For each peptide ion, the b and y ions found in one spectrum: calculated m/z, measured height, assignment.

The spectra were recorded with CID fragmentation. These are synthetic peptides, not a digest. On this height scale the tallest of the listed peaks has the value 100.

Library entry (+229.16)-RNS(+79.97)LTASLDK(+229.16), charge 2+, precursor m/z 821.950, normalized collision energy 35
376.276 100 y1
386.271 8 b1
491.303 8 y2
500.314 3 b2
576.802 2 b8²⁺
604.387 10 y3
629.318 2 y9²⁺
634.316 6 b9²⁺
691.419 20 y4
762.456 15 y5
780.397 5 b4
863.504 29 y6
881.444 1 b5
952.481 7 b6
976.588 19 y7
1039.514 1 b7
1143.586 3 y8
1152.598 7 b8
1257.629 4 y9
1267.625 60 b9

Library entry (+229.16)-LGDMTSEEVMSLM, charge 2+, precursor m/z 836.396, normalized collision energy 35
263.142 14 y2
343.254 14 b1
400.276 14 b2
481.215 29 y4
580.283 29 y5
646.343 29 b4
709.326 29 y6
747.391 57 b5
963.465 29 b7
1092.508 86 b8
1191.576 100 b9
1322.617 57 b10
1409.649 57 b11

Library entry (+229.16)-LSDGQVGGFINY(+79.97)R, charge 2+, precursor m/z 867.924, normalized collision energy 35
343.254 12 b1
418.149 4 y2
430.286 10 b2
532.192 8 y3
545.313 100 b3
602.335 5 b4
645.276 6 y4
653.285 1 y11²⁺
696.801 2 y12²⁺
730.393 19 b5
792.344 7 y5
829.462 32 b6
849.365 56 y6
886.483 10 b7
906.387 26 y7
943.505 4 b8
1005.455 14 y8
1090.573 12 b9
1133.514 1 y9
1190.535 99 y10
1203.657 12 b10
1305.562 6 y11
1317.700 4 b11
1392.594 13 y12
1560.730 6 b12

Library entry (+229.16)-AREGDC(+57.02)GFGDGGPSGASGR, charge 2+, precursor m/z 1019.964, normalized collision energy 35
457.308 1 b2
586.351 2 b3
631.316 2 y7
643.372 2 b4
647.788 2 b10²⁺
727.292 5 y16²⁺
745.359 100 y9
758.399 57 b5
825.362 3 b15²⁺
860.386 2 y10
860.881 1 b16²⁺
869.864 1 y18²⁺
917.407 1 y11
918.430 2 b6
932.908 4 b18²⁺
975.452 4 b7
1121.497 1 y13
1122.520 2 b8
1179.541 2 b9
1281.528 36 y14
1294.568 76 b10
1351.590 2 b11
1408.611 3 b12
1453.576 2 y16
1582.619 2 y17

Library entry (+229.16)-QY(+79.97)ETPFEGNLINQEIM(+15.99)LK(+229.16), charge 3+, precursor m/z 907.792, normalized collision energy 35
358.229 7 b1
375.243 9 y4²⁺
376.276 100 y1
439.765 4 y5²⁺
489.360 59 y2
503.794 20 y6²⁺
560.815 18 y7²⁺
601.258 11 b2
617.357 21 y8²⁺
636.395 87 y3
673.899 7 y9²⁺
730.301 27 b3
749.479 93 y4
759.432 32 y11²⁺
823.953 29 y12²⁺
831.349 96 b4
878.522 73 y5
897.487 12 y13²⁺
928.401 5 b5
946.013 23 y14²⁺
996.537 20 y15²⁺
1006.580 34 y6
1061.059 7 y16²⁺
1075.470 29 b6
1120.623 100 y7
1182.573 9 y17²⁺
1204.512 48 b7
1233.707 27 y8
1261.534 12 b8
1346.792 4 y9
1375.577 11 b9
1460.834 4 y10
1488.661 14 b10
1517.856 2 y11
1601.745 45 b11
1715.788 11 b12
1843.847 2 b13
1972.889 4 b14

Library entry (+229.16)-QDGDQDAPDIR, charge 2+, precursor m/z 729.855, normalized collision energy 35
288.203 77 y2
358.229 5 b1
403.230 2 y3
473.256 29 b2
500.283 4 y4
571.320 85 y5
645.304 34 b4
686.347 1 y6
773.363 2 b5
814.405 20 y7
888.390 98 b6
959.427 12 b7
986.454 23 y9
1101.481 4 y10
1171.506 100 b9
1284.591 4 b10

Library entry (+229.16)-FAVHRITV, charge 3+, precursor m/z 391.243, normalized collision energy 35
118.086 4 y1
219.134 11 y2
313.193 100 y5²⁺
332.218 4 y3
342.705 55 b4²⁺
362.727 24 y6²⁺
377.239 50 b1
420.756 47 b5²⁺
448.276 90 b2
477.298 37 b6²⁺
488.319 51 y4
527.822 90 b7²⁺
547.344 82 b3
625.378 70 y5
724.446 3 y6

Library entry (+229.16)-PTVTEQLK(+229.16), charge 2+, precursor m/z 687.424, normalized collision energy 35
373.734 1 y4²⁺
376.276 45 y1
428.271 23 b2
489.360 25 y2
527.339 38 b3
617.418 41 y3
628.387 19 b4
746.461 22 y4
757.429 45 b5
847.509 100 y5
885.488 41 b6
946.577 30 y6
998.572 31 b7
1047.625 15 y7

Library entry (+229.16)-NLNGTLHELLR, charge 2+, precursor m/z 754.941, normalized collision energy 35
288.203 4 y2
344.213 31 b1
401.287 19 y3
457.297 15 b2
469.775 1 y8²⁺
490.280 18 b7²⁺
530.330 16 y4
554.801 100 b8²⁺
571.340 18 b3
611.343 55 b9²⁺
628.362 12 b4
667.389 40 y5
729.409 28 b5
780.473 19 y6
842.493 29 b6
881.520 18 y7
938.542 29 y8
979.552 13 b7
1052.585 46 y9
1108.595 28 b8
1165.669 24 y10
1221.679 12 b9
1334.763 22 b10

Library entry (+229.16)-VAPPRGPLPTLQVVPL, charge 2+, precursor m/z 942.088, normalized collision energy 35
329.239 1 b1
400.276 3 b2
728.945 10 b12²⁺
778.480 35 b13²⁺
828.014 100 b14²⁺
866.535 2 y8
876.540 4 b15²⁺
904.557 1 b7
1017.641 2 b8
1483.900 4 y14
1554.937 2 y15
1555.952 2 b13
1655.021 5 b14

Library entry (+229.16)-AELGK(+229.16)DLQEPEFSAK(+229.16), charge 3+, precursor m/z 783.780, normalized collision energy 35
301.207 3 b1
376.276 7 y1
430.250 8 b2
447.313 6 y2
454.258 4 y6²⁺
479.310 4 b5²⁺
534.345 11 y3
536.824 76 b6²⁺
543.334 3 b3
593.366 10 b7²⁺
657.395 22 b8²⁺
681.413 13 y4
721.916 100 b9²⁺
770.443 4 b10²⁺
810.456 3 y5
834.964 14 b11²⁺
875.493 2 y11²⁺
904.004 7 y12²⁺
907.509 55 y6
908.498 29 b12²⁺
952.014 4 b13²⁺
960.546 12 y13²⁺
987.533 2 b14²⁺
1025.067 4 y14²⁺
1036.551 11 y7
1072.640 2 b6
1164.610 4 y8
1185.724 2 b7
1277.694 17 y9
1313.783 3 b8
1442.826 4 b9

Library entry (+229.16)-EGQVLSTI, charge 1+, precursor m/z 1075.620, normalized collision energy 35
359.213 6 b1
416.234 6 b2
433.266 5 y4
544.293 53 b3
643.361 78 b4
756.445 100 b5
843.477 66 b6
944.525 42 b7